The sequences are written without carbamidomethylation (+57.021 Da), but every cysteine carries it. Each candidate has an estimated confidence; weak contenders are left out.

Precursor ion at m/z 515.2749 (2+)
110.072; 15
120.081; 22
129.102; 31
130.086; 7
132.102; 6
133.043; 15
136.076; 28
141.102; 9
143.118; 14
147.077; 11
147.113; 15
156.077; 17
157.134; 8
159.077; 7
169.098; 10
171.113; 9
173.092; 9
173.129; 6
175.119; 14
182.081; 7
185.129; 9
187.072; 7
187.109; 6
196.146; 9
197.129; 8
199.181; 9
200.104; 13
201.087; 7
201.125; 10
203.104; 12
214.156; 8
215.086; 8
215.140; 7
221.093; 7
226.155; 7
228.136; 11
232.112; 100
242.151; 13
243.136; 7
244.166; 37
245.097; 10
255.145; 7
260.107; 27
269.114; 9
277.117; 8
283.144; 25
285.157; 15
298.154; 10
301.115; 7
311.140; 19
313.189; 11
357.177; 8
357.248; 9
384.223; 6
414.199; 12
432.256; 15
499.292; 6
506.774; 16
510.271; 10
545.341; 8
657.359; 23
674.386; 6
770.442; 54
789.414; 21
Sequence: CVLGNELPK (high)
Formula: C44H76N12O14S
Error: +2.7 ppm
Cleavages seen: 5 of 8
Source protein: Proteasome subunit beta (psmb9a, Q9PUS3)
Species: Danio rerio
Peak annotations:
110.072; 15 [n/a]
120.081; 22 [n/a]
129.102; 31 [y1-H2O]
130.086; 7 [y1-NH3]
132.102; 6 [n/a]
133.043; 15 [a1]
136.076; 28 [n/a]
141.102; 9 [n/a]
143.118; 14 [n/a]
147.077; 11 [n/a]
147.113; 15 [y1]
156.077; 17 [n/a]
157.134; 8 [n/a]
159.077; 7 [n/a]
169.098; 10 [n/a]
171.113; 9 [n/a]
173.092; 9 [n/a]
173.129; 6 [n/a]
175.119; 14 [n/a]
182.081; 7 [n/a]
185.129; 9 [n/a]
187.072; 7 [n/a]
187.109; 6 [n/a]
196.146; 9 [n/a]
197.129; 8 [n/a]
199.181; 9 [n/a]
200.104; 13 [n/a]
201.087; 7 [n/a]
201.125; 10 [n/a]
203.104; 12 [n/a]
214.156; 8 [n/a]
215.086; 8 [n/a]
215.140; 7 [n/a]
221.093; 7 [n/a]
226.155; 7 [y2-H2O]
228.136; 11 [n/a]
232.112; 100 [a2]
242.151; 13 [n/a]
243.136; 7 [n/a]
244.166; 37 [y2]
245.097; 10 [n/a]
255.145; 7 [n/a]
260.107; 27 [b2]
269.114; 9 [n/a]
277.117; 8 [n/a]
283.144; 25 [n/a]
285.157; 15 [LGN internal]
298.154; 10 [n/a]
301.115; 7 [GNE internal]
311.140; 19 [n/a]
313.189; 11 [n/a]
357.177; 8 [NEL internal]
357.248; 9 [y3]
384.223; 6 [VLGN internal]
414.199; 12 [LGNE internal]
432.256; 15 [n/a]
499.292; 6 [n/a]
506.774; 16 [n/a]
510.271; 10 [n/a]
545.341; 8 [n/a]
657.359; 23 [y6]
674.386; 6 [n/a]
770.442; 54 [y7]
789.414; 21 [n/a]

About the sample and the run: Taxon: Danio rerio. Tissue lysis in NP-40 buffer, reduction/alkylation, protein aggregation capture on magnetic beads, trypsin/LysC digestion, C18 desalting; nanoLC 50 cm C18, 195 min gradient, Orbitrap Exploris 480 DDA Top15 HCD. The digest was prepared with trypsin. Mass spectrometer: Orbitrap Exploris 480. Fragmentation method: HCD.